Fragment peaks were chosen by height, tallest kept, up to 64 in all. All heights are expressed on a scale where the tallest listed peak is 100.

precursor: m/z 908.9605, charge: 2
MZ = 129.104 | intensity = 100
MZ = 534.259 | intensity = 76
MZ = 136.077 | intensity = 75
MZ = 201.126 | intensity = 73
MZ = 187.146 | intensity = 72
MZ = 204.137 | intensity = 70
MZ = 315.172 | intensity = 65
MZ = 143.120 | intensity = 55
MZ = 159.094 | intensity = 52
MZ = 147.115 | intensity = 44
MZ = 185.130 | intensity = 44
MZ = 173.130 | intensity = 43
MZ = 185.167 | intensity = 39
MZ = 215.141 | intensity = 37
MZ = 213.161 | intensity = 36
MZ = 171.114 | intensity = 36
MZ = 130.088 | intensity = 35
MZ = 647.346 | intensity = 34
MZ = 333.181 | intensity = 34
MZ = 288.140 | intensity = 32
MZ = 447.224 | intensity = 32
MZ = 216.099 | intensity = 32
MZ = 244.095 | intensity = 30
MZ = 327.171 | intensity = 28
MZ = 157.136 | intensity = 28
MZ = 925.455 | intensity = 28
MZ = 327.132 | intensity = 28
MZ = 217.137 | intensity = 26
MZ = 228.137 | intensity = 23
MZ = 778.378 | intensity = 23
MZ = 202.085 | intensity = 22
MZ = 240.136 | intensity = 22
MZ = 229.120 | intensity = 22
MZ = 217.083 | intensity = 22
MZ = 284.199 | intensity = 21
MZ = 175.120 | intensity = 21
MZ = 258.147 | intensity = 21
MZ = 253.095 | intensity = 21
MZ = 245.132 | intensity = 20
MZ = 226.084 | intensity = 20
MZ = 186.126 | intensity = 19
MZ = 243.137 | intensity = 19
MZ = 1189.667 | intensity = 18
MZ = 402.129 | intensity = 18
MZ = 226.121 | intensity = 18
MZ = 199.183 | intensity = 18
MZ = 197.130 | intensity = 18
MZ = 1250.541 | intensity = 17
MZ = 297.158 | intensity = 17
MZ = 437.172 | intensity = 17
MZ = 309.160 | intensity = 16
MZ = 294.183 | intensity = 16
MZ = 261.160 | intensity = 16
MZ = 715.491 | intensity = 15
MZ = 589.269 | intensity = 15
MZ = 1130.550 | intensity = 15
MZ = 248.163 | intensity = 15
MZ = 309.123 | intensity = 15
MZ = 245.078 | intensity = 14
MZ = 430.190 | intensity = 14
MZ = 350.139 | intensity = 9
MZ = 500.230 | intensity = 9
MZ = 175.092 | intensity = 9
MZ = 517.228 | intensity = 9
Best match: not identified
Precursor neutral mass: 1815.906 Da

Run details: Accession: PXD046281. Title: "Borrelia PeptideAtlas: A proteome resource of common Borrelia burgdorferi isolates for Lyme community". Organism(s): Borreliella burgdorferi. Recorded for this sample: strain: B31; time: stationary phase; method: Q Exactive.